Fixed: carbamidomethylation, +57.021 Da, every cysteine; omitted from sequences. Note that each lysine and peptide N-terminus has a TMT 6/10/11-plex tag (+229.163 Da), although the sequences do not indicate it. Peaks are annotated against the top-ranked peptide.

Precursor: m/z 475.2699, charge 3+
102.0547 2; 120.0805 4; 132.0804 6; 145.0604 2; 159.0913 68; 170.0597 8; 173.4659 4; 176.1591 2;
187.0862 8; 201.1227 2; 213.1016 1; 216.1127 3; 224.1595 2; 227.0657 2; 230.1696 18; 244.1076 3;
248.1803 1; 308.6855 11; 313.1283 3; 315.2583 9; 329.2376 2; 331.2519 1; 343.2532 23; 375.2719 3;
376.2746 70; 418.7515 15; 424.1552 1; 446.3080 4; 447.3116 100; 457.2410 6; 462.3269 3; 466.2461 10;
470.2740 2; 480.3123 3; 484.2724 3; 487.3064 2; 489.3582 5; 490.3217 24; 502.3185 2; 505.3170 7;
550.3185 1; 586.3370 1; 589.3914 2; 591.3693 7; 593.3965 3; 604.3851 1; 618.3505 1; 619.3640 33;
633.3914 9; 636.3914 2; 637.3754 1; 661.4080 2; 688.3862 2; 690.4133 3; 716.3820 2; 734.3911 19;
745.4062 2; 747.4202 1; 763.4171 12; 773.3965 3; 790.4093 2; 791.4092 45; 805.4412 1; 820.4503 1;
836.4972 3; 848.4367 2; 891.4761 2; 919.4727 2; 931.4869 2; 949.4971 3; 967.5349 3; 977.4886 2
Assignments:
- 102.0547: imm. E
- 120.0805: imm. F
- 159.0913: imm. W
- 216.1127: int GW-CO
- 224.1595: y2^2
- 230.1696: intact tag
- 244.1076: int GW
- 308.6855: y3-NH3^2
- 315.2583: a1
- 343.2532: b1
- 376.2746: y1
- 447.3116: y2
- 462.3269: a2
- 490.3217: b2
- 591.3693: a3
- 619.3640: b3
- 633.3914: y3
- 690.4133: y4
- 716.3820: b4-H2O
- 734.3911: b4
- 763.4171: a5
- 773.3965: b5-H2O
- 791.4092: b5
- 805.4412: y5
- 949.4971: a6
- 977.4886: b6
Interpretation: IFEDGWAK
Confidence in the match: almost certain, 99%
Also possible: none in contention
Modifications: only the fixed ones; Elemental formula: C62[13C]8H104N12[15N]2O17; Precursor mass error: -2.4 ppm; Bond coverage: 7 of 7; Protein's organism: Chaetomium thermophilum; Neutral mass: 1422.788 Da

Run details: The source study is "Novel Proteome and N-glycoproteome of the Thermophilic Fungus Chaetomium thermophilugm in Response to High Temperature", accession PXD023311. The sample is from Thermochaetoides thermophila. Sample conditions: strain: CGMCC 3.17990; material: mycelium; medium: CCM medium; time: 3 days growth; temperature: 30, 50 and 55 °C mixed in one TMT set; fraction: 4. Enzyme: trypsin. Tandem mass spectra were obtained on Q Exactive Plus by means of HCD fragmentation.